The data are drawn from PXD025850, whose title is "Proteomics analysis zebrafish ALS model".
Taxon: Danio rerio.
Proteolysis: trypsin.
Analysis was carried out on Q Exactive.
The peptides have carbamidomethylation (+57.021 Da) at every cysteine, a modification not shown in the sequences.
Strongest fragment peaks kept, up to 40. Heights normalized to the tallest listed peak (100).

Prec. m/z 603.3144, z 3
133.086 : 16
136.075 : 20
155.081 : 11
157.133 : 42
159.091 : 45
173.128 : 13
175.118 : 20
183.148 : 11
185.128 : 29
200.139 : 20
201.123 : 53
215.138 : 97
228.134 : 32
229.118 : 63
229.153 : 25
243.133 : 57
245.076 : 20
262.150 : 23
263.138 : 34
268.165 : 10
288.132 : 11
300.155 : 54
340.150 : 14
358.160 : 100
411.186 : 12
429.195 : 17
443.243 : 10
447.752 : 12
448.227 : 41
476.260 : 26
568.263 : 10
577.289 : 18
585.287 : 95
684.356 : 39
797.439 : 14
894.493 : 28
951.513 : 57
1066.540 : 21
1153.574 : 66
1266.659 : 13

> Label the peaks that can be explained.
155.08 -> internal GP, 157.13 -> internal LA-CO, 159.09 -> imm(W), 173.13 -> internal IS-CO, 175.12 -> y1, 185.13 -> internal LA, 201.12 -> internal IS, 215.14 -> a2, 229.12 -> internal DL, 243.13 -> b2, 245.08 -> internal ED, 262.15 -> y2, 268.17 -> internal GPL, 300.16 -> internal DLA, 340.15 -> b3-H2O, 358.16 -> b3, 429.20 -> internal EDLA, 447.75 -> y7++, 448.23 -> y3, 476.26 -> y8++, 568.26 -> y4-NH3, 577.29 -> y10++, 585.29 -> y4, 684.36 -> y5, 797.44 -> y6, 894.49 -> y7, 951.51 -> y8, 1066.54 -> y9, 1153.57 -> y10, 1266.66 -> y11

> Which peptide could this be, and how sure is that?
LEDLAISDGPLVHWSR (confident)